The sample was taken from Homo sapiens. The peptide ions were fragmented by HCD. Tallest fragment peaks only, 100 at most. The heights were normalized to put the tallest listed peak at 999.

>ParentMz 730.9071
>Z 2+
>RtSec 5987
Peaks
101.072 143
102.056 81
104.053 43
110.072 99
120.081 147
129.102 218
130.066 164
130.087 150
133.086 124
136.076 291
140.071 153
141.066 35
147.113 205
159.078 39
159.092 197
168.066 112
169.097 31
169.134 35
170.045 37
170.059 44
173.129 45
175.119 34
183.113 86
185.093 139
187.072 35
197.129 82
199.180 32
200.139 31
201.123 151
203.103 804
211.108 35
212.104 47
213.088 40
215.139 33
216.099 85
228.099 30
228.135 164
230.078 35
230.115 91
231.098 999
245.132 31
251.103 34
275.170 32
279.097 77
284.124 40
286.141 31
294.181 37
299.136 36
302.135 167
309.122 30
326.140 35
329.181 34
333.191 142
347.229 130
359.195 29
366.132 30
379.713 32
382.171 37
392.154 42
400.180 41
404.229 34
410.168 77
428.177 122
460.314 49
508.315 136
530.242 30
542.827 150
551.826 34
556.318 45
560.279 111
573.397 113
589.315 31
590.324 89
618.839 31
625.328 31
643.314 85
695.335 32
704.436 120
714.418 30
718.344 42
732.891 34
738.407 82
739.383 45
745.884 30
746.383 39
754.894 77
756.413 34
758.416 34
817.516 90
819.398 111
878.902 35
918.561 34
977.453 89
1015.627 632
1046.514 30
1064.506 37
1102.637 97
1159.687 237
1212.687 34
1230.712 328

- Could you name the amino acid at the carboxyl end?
  Lysine, written K.

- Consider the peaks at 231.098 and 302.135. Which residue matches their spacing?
  That is a gap of 71.037, so it matches alanine (A) (residue mass 71.037).

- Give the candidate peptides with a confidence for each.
  - TEAGSPTIMLLSLK (very high, 99%)

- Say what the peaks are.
  y1 = 147.113 | y3 = 347.229 | y4 = 460.314 | y5 = 573.397 | y6 = 704.436 | y7 = 817.516 | y8 = 918.561 | y9 = 1015.627 | y9^2 = 508.315 | y10 = 1102.637 | y10^2 = 551.826 | y11 = 1159.687 | y12 = 1230.712 | b2 = 231.098 | b3 = 302.135 | y1-H2O = 129.102 | y1-NH3 = 130.087 | y10-H2O^2 = 542.827 | y12-H2O = 1212.687 | b2-H2O = 213.088 | b3-H2O = 284.124 | b5-H2O = 428.177 | a2 = 203.103 | internal-LS-CO = 173.129 | internal-LS-H2O = 183.113 | internal-SP = 185.093 | internal-TI-H2O = 197.129 | internal-LS = 201.123 | internal-TI = 215.139 | internal-AGS = 216.099 | internal-IM = 245.132 | internal-SPT = 286.141 | internal-PTIML = 556.318 | immonium E = 102.056 | immonium M = 104.053

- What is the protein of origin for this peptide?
  Helicase-like transcription factor (HLTF, Q14527), residues 900 to 913.

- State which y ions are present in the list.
  y1, y3, y4, y5, y6, y7, y8, y9, y10, y11 and y12.

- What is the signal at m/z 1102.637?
  Peak m/z 1102.637 -> y10: the last 10 residues (SPTIMLLSLK), charge 1+.

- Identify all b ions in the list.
  b2 and b3.